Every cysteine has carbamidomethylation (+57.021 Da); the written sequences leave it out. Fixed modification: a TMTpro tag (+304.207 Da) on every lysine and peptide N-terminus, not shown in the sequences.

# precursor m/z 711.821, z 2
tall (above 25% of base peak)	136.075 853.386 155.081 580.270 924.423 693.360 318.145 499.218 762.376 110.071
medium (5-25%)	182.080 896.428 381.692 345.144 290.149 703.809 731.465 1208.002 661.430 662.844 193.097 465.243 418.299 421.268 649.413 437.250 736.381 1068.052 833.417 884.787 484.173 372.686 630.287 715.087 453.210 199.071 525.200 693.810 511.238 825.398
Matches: {"CDLCAPGYY": 0.99}
Molecular formula: C56[13C]7H92N12[15N]2O19S2
Bond coverage: 7 of 8
Species: Homo sapiens
Fragment assignments: 136.075 (immonium Y), 155.081 (internal-PG), 182.080 (y1), 318.145 (internal-PGY), 345.144 (y2), 437.250 (a1), 465.243 (b1), 499.218 (y4), 580.270 (b2), 693.360 (b3), 853.386 (b4), 896.428 (a5), 924.423 (b5)

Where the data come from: The origin of the sample is Homo sapiens. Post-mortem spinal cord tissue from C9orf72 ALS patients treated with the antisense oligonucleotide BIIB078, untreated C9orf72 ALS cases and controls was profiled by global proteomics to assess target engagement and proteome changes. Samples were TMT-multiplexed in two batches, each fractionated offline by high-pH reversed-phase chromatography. Recorded for this sample: run type: fraction series; material: spinal cord tissue; extract: high-pH reversed-phase peptide fraction; fraction: 56. The proteins were cleaved with trypsin. Fragment spectra were generated by HCD and measured on Orbitrap Astral.